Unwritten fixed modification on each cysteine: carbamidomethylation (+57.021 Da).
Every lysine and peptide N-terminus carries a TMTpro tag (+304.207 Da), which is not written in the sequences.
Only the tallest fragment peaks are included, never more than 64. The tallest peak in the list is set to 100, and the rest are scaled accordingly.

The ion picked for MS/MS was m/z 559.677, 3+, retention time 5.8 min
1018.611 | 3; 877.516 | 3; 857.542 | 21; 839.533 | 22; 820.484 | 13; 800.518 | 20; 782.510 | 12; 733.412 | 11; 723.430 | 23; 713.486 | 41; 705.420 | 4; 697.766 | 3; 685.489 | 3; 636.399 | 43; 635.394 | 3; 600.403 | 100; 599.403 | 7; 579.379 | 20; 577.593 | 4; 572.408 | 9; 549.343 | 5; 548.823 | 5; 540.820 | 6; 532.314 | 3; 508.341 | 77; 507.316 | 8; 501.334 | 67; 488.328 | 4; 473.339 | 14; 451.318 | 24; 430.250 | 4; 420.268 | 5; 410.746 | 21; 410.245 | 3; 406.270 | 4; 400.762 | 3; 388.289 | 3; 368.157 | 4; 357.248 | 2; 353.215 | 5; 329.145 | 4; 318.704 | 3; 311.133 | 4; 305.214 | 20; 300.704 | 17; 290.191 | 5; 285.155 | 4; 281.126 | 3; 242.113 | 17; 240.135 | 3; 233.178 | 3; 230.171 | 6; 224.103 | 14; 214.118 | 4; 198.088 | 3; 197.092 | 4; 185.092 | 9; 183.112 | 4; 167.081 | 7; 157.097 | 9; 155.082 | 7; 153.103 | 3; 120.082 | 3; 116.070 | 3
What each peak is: {"451.318": "y1", "508.341": "y2", "579.379": "y3", "290.191": "y3++", "636.399": "y4", "318.704": "y4++", "723.430": "y5", "820.484": "y6", "410.746": "y6++", "501.334": "b2", "600.403": "b3", "713.486": "b4", "800.518": "b5", "857.542": "b6", "705.420": "y5-H2O", "353.215": "y5-H2O++", "430.250": "y7-H2O++", "782.510": "b5-H2O", "839.533": "b6-H2O", "473.339": "a2", "572.408": "a3", "685.489": "a4", "155.082": "int(GP)", "157.097": "int(PS-CO)", "167.081": "int(PS-H2O)", "185.092": "int(PS)", "224.103": "int(SGP-H2O)", "242.113": "int(SGP)", "329.145": "int(SGPS)", "305.214": "whole tag"}
Peptide matches: {"PVVLSGPSGAGK": 0.99}
Formula: C63[13C]14H131N15[15N]4O21
Bonds covered: 10 of 11
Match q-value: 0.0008

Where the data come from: Source organism: Homo sapiens. The sample: run type: fraction series; material: spinal cord tissue; extract: high-pH reversed-phase peptide fraction; fraction: 23. Peptides were generated by digestion with trypsin. MS2 spectra: HCD, acquired on Orbitrap Astral.